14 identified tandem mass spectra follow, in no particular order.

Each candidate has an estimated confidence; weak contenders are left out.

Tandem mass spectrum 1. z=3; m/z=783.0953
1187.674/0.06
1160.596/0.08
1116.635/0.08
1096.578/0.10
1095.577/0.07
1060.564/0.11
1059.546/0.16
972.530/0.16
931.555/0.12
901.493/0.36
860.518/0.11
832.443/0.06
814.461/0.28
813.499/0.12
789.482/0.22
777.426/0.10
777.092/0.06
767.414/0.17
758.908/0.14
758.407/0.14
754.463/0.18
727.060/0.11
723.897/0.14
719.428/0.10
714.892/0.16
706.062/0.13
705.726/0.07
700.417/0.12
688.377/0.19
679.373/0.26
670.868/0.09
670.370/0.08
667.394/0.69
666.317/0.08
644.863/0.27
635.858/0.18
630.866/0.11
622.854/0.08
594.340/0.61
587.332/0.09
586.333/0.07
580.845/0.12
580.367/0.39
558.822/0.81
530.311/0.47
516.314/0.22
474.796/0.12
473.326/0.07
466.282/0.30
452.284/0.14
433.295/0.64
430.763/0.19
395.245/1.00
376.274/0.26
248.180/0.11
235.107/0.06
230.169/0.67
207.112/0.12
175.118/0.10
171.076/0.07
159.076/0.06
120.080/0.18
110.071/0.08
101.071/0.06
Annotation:
101.071,imm(Q)
120.080,imm(F)
159.076,int SA
207.112,int SF-CO
230.169,tag ion
235.107,int SF
376.274,y1
395.245,b3(2+)
430.763,b4(2+)
433.295,y2
466.282,b5(2+)
530.311,b6(2+)
558.822,b7(2+)
580.367,y3
594.340,b8(2+)
635.858,b9-H2O(2+)
644.863,b9(2+)
667.394,y4
679.373,b10-H2O(2+)
688.377,b10(2+)
714.892,b11-H2O(2+)
723.897,b11(2+)
758.407,b12-H2O(2+)
758.908,b12-H2O(2+) isotope
767.414,b12(2+)
777.092,prec-H2O(3+)
777.426,prec-NH3(3+)
789.482,b3
814.461,y5
860.518,b4
901.493,y6
931.555,b5
972.530,y7
1116.635,b7
1187.674,b8
Proposed sequence: [+229.1629]-K[+229.1629]SDAAQGATSASFSFGK[+229.1629]
How sure: 0.99
Alternative assignments: none

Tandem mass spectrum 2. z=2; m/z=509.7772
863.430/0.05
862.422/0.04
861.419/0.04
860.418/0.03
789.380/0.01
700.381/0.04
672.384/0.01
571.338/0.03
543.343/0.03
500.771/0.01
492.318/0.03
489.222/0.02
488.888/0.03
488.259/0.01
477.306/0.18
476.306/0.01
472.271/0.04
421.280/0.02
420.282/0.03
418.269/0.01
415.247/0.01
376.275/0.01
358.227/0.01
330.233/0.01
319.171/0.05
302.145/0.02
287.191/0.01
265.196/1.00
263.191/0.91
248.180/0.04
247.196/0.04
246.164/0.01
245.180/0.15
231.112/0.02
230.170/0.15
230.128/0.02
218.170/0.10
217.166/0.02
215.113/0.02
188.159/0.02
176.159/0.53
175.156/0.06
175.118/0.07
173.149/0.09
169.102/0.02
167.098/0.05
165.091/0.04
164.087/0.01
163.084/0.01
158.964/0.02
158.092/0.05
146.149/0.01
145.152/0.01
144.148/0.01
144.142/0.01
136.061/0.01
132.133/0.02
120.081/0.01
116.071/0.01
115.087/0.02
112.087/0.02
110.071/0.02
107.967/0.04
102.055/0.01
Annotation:
102.055,imm(E)
112.087,imm(R-NH3)
158.092,y1-NH3
175.118,y1
215.113,y2-NH3
230.170,tag ion
287.191,b1
302.145,y3-NH3
319.171,y3
330.233,a2
358.227,b2
415.247,b3
472.271,b4
500.771,prec-H2O(2+)
543.343,a5
571.338,b5
672.384,a6
700.381,b6
Proposed sequence: [+229.1629]-GAGGVESGR
How sure: 0.90
Alternative assignments: none

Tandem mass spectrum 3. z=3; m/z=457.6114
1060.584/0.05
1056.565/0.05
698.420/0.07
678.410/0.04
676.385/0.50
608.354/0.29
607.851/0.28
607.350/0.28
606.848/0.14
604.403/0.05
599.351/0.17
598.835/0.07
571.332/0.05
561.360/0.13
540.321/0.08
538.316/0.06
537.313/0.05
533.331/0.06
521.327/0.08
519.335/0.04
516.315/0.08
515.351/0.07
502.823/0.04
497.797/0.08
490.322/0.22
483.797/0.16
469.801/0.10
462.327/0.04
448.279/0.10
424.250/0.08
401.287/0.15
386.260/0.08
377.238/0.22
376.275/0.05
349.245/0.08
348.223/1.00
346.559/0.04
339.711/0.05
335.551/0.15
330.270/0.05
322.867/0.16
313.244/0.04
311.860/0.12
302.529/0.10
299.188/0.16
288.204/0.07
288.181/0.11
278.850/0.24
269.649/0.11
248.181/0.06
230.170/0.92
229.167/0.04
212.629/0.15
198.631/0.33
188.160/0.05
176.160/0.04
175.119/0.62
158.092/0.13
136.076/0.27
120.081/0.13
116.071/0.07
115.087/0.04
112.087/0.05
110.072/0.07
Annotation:
112.087,imm(R-NH3)
120.081,imm(F)
136.076,imm(Y)
158.092,y1-NH3
175.119,y1
230.170,tag ion
339.711,y3-NH3(2+)
348.223,y3(2+)
349.245,a1
377.238,b1
462.327,a2
490.322,b2
497.797,y6(2+)
515.351,y2-NH3
561.360,b3
676.385,b4
678.410,y3-NH3
Proposed sequence: [+229.1629]-FLADYK[+229.1629]R
How sure: 0.99
Alternative assignments: none

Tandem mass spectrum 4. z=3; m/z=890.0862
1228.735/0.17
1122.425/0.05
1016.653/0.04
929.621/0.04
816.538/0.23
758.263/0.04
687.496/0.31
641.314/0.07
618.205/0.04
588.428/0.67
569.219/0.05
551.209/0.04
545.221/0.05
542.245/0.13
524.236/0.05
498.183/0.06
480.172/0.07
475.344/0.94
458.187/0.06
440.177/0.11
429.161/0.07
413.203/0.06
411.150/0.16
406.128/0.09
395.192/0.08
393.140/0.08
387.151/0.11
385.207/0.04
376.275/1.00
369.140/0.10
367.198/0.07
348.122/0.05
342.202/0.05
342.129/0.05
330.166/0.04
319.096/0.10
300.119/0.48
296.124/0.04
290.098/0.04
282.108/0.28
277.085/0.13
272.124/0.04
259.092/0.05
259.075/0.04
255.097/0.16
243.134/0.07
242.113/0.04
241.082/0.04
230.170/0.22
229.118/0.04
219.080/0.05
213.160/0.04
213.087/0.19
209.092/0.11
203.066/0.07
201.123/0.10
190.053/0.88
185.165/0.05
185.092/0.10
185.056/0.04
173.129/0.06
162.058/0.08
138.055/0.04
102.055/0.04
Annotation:
102.055,imm(E)
162.058,a1
173.129,int SL-CO
185.056,int SD-H2O
185.092,int PS
185.165,int VL-CO
190.053,b1
201.123,int SL
203.066,int SD
213.087,int PD
213.160,int VL
219.080,int AM[+15.9949]
229.118,int EV
230.170,tag ion
241.082,int EE-H2O
243.134,int LE
255.097,b2-CH4SO
259.075,int M[+15.9949]E-H2O
259.092,int EE
277.085,int M[+15.9949]E
282.108,int PSD-H2O
290.098,int SDS
300.119,int PSD
319.096,b2
330.166,int SLE
342.129,int EPD
342.202,int LEV
348.122,int AM[+15.9949]E
376.275,y1
387.151,int PSDS
406.128,int M[+15.9949]EE
413.203,int PDSL
429.161,int EPSD
458.187,int PSDSA
475.344,y2
542.245,int PDSLE
545.221,int PSDSAS
588.428,y3
618.205,b5
641.314,int PDSLEV
687.496,y4
758.263,b7-H2O
816.538,y5
929.621,y6
1016.653,y7
1228.735,y9
Proposed sequence: [+42.0106]-M[+15.9949]EPSDSASTAM[+15.9949]EEPDSLEVLVK[+229.1629]
How sure: 0.99
Alternative assignments: none

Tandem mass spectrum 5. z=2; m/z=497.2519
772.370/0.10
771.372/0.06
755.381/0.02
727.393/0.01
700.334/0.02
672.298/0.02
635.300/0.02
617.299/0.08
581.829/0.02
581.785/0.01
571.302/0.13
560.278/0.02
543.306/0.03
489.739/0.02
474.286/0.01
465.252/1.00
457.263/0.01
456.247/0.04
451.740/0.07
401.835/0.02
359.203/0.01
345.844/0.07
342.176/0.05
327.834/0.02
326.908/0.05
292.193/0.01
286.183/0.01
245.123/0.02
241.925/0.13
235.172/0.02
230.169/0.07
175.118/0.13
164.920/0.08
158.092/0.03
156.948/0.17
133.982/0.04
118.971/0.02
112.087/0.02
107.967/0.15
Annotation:
112.087,imm(R-NH3)
158.092,y1-NH3
175.118,y1
230.169,tag ion
245.123,y2-NH3
342.176,y3-NH3
359.203,y3
457.263,b3-CH4SO
465.252,prec-CH4SO(2+)
560.278,y5
571.302,b4-CH4SO
617.299,y6
635.300,b4
Proposed sequence: [+229.1629]-M[+15.9949]GSNPSR
How sure: 0.90
Alternative assignments: none

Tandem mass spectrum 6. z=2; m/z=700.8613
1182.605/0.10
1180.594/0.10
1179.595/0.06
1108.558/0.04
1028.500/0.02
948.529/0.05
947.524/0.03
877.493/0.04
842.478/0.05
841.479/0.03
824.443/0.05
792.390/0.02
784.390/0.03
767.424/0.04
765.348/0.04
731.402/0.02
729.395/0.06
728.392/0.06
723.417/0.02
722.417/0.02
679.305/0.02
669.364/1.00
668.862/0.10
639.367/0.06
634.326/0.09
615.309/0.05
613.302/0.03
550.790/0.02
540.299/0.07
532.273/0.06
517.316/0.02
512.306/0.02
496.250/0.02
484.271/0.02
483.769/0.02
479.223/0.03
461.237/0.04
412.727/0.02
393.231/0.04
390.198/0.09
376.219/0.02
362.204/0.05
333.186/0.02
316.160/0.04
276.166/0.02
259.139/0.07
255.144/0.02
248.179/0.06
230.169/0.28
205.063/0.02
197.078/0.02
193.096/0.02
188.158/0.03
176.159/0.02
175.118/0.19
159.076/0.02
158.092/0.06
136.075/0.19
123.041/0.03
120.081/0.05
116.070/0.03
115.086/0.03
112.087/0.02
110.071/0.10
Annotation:
112.087,imm(R-NH3)
136.075,imm(Y)
158.092,y1-NH3
175.118,y1
230.169,tag ion
259.139,y2-NH3
276.166,y2
316.160,y3-NH3
333.186,y3
362.204,a1
390.198,b1
461.237,b2
479.223,y4-NH3
496.250,y4
532.273,b3
615.309,b4-CH4SO
668.862,prec-CH4SO(2+)
679.305,b4
722.417,y6
728.392,b5-CH4SO
792.390,b5
841.479,b6-CH4SO
947.524,y9-CH4SO
Proposed sequence: [+229.1629]-C[+57.0215]AAM[+15.9949]LIYGTR
How sure: 0.99
Alternative assignments: none

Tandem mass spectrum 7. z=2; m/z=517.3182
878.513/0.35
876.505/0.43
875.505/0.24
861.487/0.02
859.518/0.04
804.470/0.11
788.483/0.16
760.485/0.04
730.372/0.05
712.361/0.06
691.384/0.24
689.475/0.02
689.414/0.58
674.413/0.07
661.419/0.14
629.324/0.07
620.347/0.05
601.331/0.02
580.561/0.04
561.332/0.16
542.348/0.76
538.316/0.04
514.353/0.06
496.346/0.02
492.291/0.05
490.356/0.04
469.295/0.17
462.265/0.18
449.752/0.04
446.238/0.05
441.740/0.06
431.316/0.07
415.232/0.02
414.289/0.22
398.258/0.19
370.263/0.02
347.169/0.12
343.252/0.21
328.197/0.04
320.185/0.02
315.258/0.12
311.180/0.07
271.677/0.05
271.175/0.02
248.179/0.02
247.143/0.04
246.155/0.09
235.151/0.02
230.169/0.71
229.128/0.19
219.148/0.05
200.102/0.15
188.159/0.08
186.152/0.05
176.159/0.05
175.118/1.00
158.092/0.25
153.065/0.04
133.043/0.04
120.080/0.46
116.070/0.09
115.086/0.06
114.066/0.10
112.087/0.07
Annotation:
112.087,imm(R-NH3)
120.080,imm(F)
158.092,y1-NH3
175.118,y1
200.102,int AQ
219.148,int FV-CO
229.128,y2-NH3
230.169,tag ion
246.155,y2
247.143,int FV
315.258,a1
328.197,y3-NH3
343.252,b1
347.169,int AQF
414.289,b2
446.238,int AQFV
492.291,y4
514.353,a3
542.348,b3
620.347,y5
661.419,a4
689.414,b4
691.384,y6
760.485,a5
788.483,b5
859.518,b6
Proposed sequence: [+229.1629]-LAQFVAR
How sure: 0.99
Alternative assignments: none

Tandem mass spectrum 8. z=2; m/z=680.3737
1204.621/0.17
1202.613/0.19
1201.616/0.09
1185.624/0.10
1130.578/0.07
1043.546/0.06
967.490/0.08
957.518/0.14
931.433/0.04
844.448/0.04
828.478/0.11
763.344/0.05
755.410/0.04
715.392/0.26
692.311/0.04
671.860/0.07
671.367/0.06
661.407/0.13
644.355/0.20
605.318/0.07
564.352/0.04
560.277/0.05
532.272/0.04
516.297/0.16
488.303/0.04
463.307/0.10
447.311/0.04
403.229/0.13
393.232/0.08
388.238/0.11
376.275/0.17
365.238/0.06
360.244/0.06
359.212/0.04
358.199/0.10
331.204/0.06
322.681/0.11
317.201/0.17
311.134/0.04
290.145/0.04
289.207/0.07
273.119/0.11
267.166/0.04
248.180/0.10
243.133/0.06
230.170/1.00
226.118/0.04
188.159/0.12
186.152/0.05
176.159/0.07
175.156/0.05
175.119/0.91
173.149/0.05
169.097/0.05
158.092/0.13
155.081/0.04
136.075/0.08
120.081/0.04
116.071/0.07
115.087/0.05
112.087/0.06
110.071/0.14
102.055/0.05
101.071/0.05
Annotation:
101.071,imm(Q)
102.055,imm(E)
112.087,imm(R-NH3)
158.092,y1-NH3
175.119,y1
230.170,tag ion
243.133,int LE
273.119,y2-NH3
289.207,a1
290.145,y2
317.201,b1
360.244,a2
388.238,b2
403.229,y3
488.303,a3
516.297,b3
532.272,y4
644.355,b4
671.367,prec-H2O(2+)
671.860,prec-NH3(2+)
715.392,b5
828.478,b6
844.448,y7
957.518,b7
1043.546,y9
1185.624,b9
Proposed sequence: [+229.1629]-SAQQALELDR
How sure: 0.99
Alternative assignments: none

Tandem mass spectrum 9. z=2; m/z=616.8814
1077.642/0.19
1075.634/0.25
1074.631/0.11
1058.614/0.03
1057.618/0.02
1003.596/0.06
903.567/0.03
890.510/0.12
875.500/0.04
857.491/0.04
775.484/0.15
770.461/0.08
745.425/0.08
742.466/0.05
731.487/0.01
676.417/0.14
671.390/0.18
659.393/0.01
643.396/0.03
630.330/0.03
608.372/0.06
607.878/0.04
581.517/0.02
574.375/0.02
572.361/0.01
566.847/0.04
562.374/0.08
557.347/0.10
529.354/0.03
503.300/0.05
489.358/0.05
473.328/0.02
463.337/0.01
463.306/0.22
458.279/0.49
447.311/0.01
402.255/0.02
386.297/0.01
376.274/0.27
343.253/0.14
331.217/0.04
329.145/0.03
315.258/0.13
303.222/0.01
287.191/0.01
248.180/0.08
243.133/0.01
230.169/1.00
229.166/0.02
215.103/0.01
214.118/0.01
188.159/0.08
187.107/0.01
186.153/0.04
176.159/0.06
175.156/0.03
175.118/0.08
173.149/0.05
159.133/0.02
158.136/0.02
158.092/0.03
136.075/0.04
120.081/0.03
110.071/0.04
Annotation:
187.107,int VS
214.118,int VN
215.103,int DV
230.169,tag ion
315.258,a1
329.145,int DVN
343.253,b1
376.274,y1
458.279,b2
463.306,y2
529.354,a3
557.347,b3
562.374,y3
607.878,prec-H2O(2+)
608.372,prec-NH3(2+)
643.396,a4
659.393,y4-NH3
671.390,b4
676.417,y4
742.466,a5
770.461,b5
775.484,y5
857.491,b6
890.510,y6
Proposed sequence: [+229.1629]-LDVNVSK[+229.1629]
How sure: 0.99
Alternative assignments: none

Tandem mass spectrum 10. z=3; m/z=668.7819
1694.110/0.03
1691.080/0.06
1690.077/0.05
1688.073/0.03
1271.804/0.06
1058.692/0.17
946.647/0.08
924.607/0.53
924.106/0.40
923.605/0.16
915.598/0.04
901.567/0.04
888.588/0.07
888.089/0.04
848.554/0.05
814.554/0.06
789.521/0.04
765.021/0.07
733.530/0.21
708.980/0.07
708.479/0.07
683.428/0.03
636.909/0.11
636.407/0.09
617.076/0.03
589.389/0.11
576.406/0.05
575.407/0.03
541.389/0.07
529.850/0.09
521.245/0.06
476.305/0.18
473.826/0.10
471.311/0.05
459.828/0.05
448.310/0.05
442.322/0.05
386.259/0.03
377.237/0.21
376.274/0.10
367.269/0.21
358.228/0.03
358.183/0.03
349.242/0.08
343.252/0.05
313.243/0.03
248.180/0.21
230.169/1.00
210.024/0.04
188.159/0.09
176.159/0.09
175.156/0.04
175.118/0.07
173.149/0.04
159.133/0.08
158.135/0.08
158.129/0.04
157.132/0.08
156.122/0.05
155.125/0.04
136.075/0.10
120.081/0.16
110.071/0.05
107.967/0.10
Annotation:
120.081,imm(F)
230.169,tag ion
349.242,a1
367.269,y2(2+)
376.274,y1
377.237,b1
448.310,a2
473.826,b4(2+)
476.305,b2
529.850,y5(2+)
589.389,b3
636.407,b7(2+)
636.909,b7(2+) isotope
683.428,int K[+229.1629]PID
708.479,y6(2+)
708.980,y6(2+) isotope
733.530,y2
765.021,y7(2+)
814.554,y8(2+)
848.554,y3
946.647,b4
1058.692,y5
1271.804,b7
Proposed sequence: [+229.1629]-FVIK[+229.1629]PIDK[+229.1629]K[+229.1629]
How sure: 0.99
Alternative assignments: none

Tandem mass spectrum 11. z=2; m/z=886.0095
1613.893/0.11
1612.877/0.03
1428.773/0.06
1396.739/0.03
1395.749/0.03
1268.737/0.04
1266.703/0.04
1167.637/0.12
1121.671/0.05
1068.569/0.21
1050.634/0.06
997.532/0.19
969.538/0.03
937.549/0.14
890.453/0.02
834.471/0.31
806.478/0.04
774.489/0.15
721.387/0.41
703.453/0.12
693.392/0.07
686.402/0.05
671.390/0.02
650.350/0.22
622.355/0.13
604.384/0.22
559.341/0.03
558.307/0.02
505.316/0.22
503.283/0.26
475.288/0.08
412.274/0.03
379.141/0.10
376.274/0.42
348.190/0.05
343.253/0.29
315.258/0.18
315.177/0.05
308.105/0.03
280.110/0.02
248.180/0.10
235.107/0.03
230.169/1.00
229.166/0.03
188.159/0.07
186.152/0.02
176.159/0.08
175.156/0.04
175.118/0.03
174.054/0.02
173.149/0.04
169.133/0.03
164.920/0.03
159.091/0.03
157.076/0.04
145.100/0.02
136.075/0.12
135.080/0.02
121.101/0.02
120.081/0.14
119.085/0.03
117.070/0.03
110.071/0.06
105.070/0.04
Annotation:
120.081,imm(F)
136.075,imm(Y)
230.169,tag ion
235.107,int YA
280.110,int C[+57.0215]F-CO
308.105,int C[+57.0215]F
315.258,a1
343.253,b1
348.190,int ALY
376.274,y1
379.141,int C[+57.0215]FA
475.288,a2
503.283,b2
505.316,y2
604.384,y3
622.355,a3
650.350,b3
693.392,a4
703.453,y4
721.387,b4
774.489,y5
806.478,a5
834.471,b5
937.549,y6
969.538,a6
997.532,b6
1050.634,y7
1068.569,b7
1121.671,y8
1167.637,b8
1266.703,b9
1268.737,y9
1395.749,b10
1428.773,y10
Proposed sequence: [+229.1629]-LC[+57.0215]FALYAVVEK[+229.1629]
How sure: 0.99
Alternative assignments: none

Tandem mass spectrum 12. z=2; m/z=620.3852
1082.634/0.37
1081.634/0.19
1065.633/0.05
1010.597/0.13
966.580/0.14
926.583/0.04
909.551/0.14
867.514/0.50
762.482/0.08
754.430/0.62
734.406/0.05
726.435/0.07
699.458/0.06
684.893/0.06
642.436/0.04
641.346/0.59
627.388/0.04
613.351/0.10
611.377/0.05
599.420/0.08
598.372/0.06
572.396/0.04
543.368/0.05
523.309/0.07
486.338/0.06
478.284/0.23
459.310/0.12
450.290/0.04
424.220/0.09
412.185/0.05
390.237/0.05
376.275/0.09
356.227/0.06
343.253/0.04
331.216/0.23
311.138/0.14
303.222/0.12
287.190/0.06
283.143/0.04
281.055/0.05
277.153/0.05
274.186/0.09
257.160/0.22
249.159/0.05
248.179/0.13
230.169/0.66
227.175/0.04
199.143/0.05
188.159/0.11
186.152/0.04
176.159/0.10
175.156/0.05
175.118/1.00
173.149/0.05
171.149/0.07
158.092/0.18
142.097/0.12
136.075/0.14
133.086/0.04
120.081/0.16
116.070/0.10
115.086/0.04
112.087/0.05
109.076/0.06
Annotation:
112.087,imm(R-NH3)
120.081,imm(F)
136.075,imm(Y)
158.092,y1-NH3
171.149,int VV-CO
175.118,y1
199.143,int VV
227.175,int IL
230.169,tag ion
249.159,int YI-CO
257.160,y2-NH3
274.186,y2
277.153,int YI
283.143,int FY-CO
303.222,a1
311.138,int FY
331.216,b1
356.227,y3-NH3
390.237,int YIL
424.220,int FYI
450.290,a2
478.284,b2
486.338,y4
599.420,y5
611.377,prec-H2O(2+)
613.351,a3
641.346,b3
726.435,a4
754.430,b4
762.482,y6
867.514,b5
909.551,y7
966.580,b6
Proposed sequence: [+229.1629]-TFYILVVR
How sure: 0.99
Alternative assignments: none

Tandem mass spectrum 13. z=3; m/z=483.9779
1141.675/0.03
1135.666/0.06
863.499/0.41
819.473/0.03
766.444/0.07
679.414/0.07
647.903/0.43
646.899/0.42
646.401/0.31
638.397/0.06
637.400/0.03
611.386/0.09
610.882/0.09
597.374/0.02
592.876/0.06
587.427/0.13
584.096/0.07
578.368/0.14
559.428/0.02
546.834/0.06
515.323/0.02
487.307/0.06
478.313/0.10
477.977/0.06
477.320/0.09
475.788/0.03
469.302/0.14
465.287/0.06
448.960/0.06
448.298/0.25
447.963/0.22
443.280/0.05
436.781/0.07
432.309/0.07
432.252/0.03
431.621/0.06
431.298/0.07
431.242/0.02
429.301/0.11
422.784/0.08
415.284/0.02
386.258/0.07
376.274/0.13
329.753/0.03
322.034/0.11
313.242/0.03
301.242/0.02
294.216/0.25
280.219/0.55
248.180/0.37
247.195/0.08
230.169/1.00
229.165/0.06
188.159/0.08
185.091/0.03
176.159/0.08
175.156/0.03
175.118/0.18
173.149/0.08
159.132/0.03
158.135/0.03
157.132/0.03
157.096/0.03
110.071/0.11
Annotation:
230.169,tag ion
294.216,b1(2+)
376.274,y1
386.258,b3(2+)
432.252,y6(2+)
436.781,b4(2+)
477.320,y2
477.977,prec-H2O(3+)
478.313,prec-H2O(3+) isotope
487.307,b5(2+)
559.428,a1
578.368,y3
587.427,b1
679.414,y4
766.444,y5
863.499,y6
Proposed sequence: [+229.1629]-K[+229.1629]PSTTTK[+229.1629]
How sure: 0.99
Alternative assignments: none

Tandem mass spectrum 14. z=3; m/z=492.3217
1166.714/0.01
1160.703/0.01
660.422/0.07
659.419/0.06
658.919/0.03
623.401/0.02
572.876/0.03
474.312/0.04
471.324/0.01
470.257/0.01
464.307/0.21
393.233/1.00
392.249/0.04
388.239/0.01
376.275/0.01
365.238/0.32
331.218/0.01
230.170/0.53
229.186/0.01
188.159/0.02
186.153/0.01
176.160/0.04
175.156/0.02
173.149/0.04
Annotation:
230.170,tag ion
331.218,b1
376.275,y1
388.239,b2
572.876,y7(2+)
Proposed sequence: [+229.1629]-TGPLSGK[+229.1629]K[+229.1629]
How sure: 0.90
Alternative assignments: none

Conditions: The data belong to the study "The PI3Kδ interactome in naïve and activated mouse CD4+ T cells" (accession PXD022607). organism=Mus musculus. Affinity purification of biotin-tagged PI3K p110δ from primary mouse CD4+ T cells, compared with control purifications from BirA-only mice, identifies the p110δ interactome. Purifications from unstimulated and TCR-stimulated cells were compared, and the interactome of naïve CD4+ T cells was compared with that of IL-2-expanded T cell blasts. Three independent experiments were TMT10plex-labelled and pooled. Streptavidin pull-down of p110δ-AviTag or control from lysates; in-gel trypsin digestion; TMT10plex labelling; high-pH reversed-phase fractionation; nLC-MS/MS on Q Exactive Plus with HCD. Experimental condition: material: CD4+ T cell blasts; extract: streptavidin affinity purification; mixed: p110δ-AviTag vs control pull-down, unstimulated vs TCR-stimulated. The proteins were cleaved with trypsin. The peptide ions were fragmented by HCD; the mass spectrometer was Q Exactive Plus.